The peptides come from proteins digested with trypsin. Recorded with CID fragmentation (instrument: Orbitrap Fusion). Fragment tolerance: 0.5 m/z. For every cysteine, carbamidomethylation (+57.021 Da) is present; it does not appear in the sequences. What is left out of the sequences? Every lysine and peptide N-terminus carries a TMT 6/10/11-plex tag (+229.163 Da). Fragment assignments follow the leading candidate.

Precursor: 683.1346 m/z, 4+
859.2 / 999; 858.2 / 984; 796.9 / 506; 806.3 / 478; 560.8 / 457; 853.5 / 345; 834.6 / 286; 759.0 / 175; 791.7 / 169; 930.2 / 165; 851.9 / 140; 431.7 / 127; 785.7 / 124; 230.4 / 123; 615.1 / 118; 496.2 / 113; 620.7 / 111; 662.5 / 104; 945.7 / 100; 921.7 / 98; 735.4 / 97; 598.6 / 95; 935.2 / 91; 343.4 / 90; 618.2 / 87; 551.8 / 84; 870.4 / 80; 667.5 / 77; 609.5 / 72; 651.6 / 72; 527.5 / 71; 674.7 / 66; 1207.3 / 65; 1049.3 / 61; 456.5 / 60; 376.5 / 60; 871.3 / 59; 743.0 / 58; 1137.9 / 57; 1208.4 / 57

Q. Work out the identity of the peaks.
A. 376.5 y1 +K | 431.7 y3²⁺ +KQ | 496.2 y4²⁺ +E | 618.2 y6²⁺ +DE | 930.2 y11²⁺ | 620.7 y11³⁺ | 735.4 y14³⁺ +ASW | 1137.9 y15²⁺ +A | 759.0 y15³⁺ | 456.5 b2 +IL | 527.5 b3 +A | 598.6 b4 +A | 806.3 b12²⁺ | 870.4 b13²⁺ +E | 935.2 b14²⁺ +E | 743.0 b15³⁺ +K | 785.7 b16³⁺ +Q | 667.5 b5-H2O | 853.5 b6-H2O | 343.4 b1 or b5²⁺ | 796.9 b12-H2O²⁺ or y16³⁺

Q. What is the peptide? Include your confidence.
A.
  ILAASWPQNREDEEKQK	confident

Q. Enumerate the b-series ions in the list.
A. b2, b3, b4, b12, b13, b14, b15 and b16.

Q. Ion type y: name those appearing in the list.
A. y1, y3, y4, y6, y11, y14 and y15.

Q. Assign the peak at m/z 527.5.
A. Ion b3 is the peak at m/z 527.5: the first 3 residues (ILA), charge 1+.

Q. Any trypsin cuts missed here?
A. Yes, 2: after R10 and K15.